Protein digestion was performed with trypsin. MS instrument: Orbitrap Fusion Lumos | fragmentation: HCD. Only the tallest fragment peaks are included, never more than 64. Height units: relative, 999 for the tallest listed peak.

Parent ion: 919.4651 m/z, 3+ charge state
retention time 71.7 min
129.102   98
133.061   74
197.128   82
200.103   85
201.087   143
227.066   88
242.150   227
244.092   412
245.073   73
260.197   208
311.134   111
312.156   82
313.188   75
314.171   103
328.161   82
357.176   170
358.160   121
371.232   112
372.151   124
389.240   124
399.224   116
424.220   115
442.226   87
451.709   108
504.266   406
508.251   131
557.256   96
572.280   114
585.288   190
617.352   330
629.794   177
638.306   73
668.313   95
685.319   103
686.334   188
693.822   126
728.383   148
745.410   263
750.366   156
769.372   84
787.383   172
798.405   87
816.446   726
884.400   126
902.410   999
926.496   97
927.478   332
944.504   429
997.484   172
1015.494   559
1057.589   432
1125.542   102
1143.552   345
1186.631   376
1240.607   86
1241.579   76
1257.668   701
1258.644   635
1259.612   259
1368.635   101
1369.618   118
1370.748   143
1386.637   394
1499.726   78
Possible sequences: {"[Acetyl]-KLDGETTDLQDQIAELQAQIDELK": 0.80}
Fragment matches:
902.410 b8
816.446 y7
1257.668 y11
1015.494 b9
1057.589 y9
944.504 y8
244.092 internal-QD
504.266 y4
1386.637 b12
1186.631 y10
1143.552 b10
927.478 y8-NH3
617.352 y5
745.410 y6
242.150 internal-LQ
260.197 y2
585.288 b5
686.334 b6
629.794 b11^2
997.484 b9-H2O
787.383 b7
357.176 internal-DLQ
750.366 b13^2
728.383 y6-NH3
201.087 internal-AE
1370.748 y12
508.251 b9^2
884.400 b8-H2O
693.822 b12^2
389.240 y3
372.151 internal-QDQ
358.160 internal-IDE
1369.618 b12-NH3
399.224 b3
572.280 b10^2
371.232 a3
451.709 b8^2
314.171 internal-IAE
1125.542 b10-H2O
1368.635 b12-H2O
129.102 y1-H2O
926.496 y8-H2O
442.226 internal-QIAE
200.103 internal-QA
769.372 b7-H2O
328.161 internal-QAQ
1499.726 b13
313.188 internal-QIA